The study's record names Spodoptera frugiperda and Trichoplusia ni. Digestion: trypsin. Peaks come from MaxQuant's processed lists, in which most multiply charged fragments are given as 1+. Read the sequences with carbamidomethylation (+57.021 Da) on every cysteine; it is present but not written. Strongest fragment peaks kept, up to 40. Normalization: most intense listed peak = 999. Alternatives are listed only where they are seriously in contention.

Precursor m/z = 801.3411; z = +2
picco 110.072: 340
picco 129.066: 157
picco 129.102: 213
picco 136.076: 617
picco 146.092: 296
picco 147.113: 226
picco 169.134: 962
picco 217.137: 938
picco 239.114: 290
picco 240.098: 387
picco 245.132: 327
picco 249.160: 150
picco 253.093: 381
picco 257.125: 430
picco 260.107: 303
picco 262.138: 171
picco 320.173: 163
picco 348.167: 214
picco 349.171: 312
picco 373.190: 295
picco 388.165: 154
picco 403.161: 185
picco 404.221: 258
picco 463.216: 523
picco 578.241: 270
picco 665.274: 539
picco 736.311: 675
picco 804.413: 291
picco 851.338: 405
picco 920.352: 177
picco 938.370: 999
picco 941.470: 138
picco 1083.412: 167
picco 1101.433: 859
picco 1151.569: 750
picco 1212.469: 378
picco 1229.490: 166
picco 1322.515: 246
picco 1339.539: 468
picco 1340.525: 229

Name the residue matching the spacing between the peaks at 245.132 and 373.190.
A difference of 128.058 is observed; it matches glutamine (Q), residue mass 128.059.

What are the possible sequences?
LMQQYSDASDNSDK (prob. 99%)

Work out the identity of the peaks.
y1-18 (129.102), immonium Y (136.076), y1 (147.113), a2 (217.137), b2 (245.132), internal-QQ (257.125), internal-MQ (260.107), y2 (262.138), y3 (349.171), b3 (373.190), internal-MQQ (388.165), y4 (463.216), y5 (578.241), y6 (665.274), y7 (736.311), y8 (851.338), y9-18 (920.352), y9 (938.370), y10-18 (1083.412), y10 (1101.433), y11-17 (1212.469), y11 (1229.490), y12-18 (1339.539)

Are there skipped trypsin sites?
Zero missed sites.

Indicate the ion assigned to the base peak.
Peak at m/z 938.370, assigned y9: the last 9 residues (SDASDNSDK), charge 1+.

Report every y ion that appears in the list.
y1, y2, y3, y4, y5, y6, y7, y8, y9, y10 and y11.

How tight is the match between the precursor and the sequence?
The error is +0.1 ppm relative to the theoretical m/z of 801.3410.